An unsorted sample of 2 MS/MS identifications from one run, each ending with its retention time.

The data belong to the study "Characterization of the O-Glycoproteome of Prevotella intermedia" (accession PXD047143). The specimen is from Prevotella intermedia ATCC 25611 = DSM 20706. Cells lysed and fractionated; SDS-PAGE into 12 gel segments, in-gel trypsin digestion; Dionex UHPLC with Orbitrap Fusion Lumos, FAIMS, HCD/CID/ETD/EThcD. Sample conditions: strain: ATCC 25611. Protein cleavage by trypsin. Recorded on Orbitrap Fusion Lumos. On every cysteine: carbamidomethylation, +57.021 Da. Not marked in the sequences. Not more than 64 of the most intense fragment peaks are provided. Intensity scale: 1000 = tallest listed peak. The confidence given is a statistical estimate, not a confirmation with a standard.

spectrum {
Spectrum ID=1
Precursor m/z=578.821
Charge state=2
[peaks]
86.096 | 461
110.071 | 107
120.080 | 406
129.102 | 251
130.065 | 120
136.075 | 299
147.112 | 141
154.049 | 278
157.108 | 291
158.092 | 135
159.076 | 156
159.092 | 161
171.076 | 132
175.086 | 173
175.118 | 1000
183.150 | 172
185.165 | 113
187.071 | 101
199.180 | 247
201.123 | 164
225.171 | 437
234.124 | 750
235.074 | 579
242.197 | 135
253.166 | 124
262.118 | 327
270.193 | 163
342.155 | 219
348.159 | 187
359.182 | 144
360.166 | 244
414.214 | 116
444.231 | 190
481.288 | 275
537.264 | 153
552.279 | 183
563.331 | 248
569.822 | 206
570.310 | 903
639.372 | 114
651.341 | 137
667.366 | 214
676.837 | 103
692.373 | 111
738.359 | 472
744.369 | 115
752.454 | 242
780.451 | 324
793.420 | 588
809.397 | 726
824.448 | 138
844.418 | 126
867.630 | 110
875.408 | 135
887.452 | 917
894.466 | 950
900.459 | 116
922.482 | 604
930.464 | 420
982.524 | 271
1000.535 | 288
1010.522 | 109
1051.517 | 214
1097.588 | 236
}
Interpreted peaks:
86.096 → imm L/I
157.108 → y1-H2O
158.092 → y1-NH3
159.092 → imm W
175.118 → y1
242.197 → a2
253.166 → b2-NH3
270.193 → b2
359.182 → y2-H2O
360.166 → y2-NH3
414.214 → NWI internal
444.231 → y6++
481.288 → b4
570.310 → p-NH3++
639.372 → a5
667.366 → b5
752.454 → a6
780.451 → b6
887.452 → y6
982.524 → b7
1000.535 → y7
Candidates, best first: {"RIPNWIW[Oxidation]R": 0.90}
RT (min): 38.0

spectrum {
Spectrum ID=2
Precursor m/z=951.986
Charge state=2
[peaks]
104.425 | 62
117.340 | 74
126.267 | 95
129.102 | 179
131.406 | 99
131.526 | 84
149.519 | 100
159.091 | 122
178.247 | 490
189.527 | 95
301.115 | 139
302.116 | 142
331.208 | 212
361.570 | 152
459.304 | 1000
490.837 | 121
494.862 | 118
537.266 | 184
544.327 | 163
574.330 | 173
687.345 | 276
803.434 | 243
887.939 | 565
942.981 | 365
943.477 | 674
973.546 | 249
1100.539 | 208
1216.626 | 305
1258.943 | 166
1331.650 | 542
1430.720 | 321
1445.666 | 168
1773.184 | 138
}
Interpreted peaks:
129.102 → y1-H2O
159.091 → imm W
301.115 → ENG internal
459.304 → y4
574.330 → y5
687.345 → b6
803.434 → y7
887.939 → y16++
942.981 → p-H2O++
943.477 → p-NH3++
973.546 → y9
1100.539 → b10
1216.626 → y11
1331.650 → y12
1430.720 → y13
Candidates, best first: {"KGTWVDENGITQN[Deamidated]GVRK": 0.99}
RT (min): 27.4